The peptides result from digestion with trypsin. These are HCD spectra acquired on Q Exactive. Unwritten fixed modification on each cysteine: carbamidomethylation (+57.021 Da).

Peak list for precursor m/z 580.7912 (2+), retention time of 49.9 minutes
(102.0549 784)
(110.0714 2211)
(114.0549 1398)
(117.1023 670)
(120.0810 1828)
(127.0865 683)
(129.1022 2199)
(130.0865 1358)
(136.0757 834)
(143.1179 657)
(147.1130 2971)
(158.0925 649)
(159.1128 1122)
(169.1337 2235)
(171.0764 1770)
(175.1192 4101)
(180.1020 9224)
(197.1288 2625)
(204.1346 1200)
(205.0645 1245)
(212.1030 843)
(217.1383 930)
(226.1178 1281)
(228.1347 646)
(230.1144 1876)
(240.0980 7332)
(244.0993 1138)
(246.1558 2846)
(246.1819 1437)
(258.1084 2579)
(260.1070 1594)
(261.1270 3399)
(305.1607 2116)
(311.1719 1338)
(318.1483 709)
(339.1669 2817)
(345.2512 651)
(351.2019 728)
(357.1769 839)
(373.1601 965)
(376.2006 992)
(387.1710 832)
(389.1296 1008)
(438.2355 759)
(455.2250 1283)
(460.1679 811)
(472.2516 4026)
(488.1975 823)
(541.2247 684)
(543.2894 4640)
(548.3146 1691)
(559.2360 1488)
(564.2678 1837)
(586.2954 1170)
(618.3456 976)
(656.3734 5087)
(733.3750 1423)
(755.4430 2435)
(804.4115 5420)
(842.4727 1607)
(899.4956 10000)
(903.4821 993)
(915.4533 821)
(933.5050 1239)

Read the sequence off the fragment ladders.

With m/z 580.7912 and charge 2+, the precursor has a neutral mass of 1159.568 Da.

y ladder from the C-terminus, baseline water + proton = 19.018:
y1 147.1130: +128.0952 = K
y2 246.1819: +99.0689 = V
y3 345.2512: +99.0693 = V
y 618.3456: +273.0944 = possibly S + W
y 733.3750: +115.0294 = D
y 804.4115: +71.0365 = A
y 903.4821: +99.0706 = V
MH+ exceeds the last y ion by 257.09, corresponding to possibly C(+57.02) + P, or E + Q

The b ions, taken from the N-terminus, build up from a proton (1.007):
b1 114.0549: +113.0476 = A with the terminal +42.01
b2 171.0764: +57.0215 = G
b3 258.1084: +87.0320 = S
b4 357.1769: +99.0685 = V

These singly charged ions give only part of the sequence: (ac)-AGSVAD(273.0944 Da)VVK.

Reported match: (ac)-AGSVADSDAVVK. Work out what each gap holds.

SDA accounts for the 273.0944 gap (calc. 273.096).
Total: 1159.572 Da calculated, 1159.568 Da from the precursor.

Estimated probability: 0.99
Labelled peaks:
ion	m/z
b1	114.0549
y1-H2O	129.1022
y1-NH3	130.0865
y1	147.1130
b2	171.0764
a3	230.1144
b3-H2O	240.0980
y2	246.1819
b3	258.1084
b4-H2O	339.1669
y3	345.2512
b4	357.1769
internal ADSD	389.1296
y6	618.3456
y7	733.3750
y8	804.4115
y9	903.4821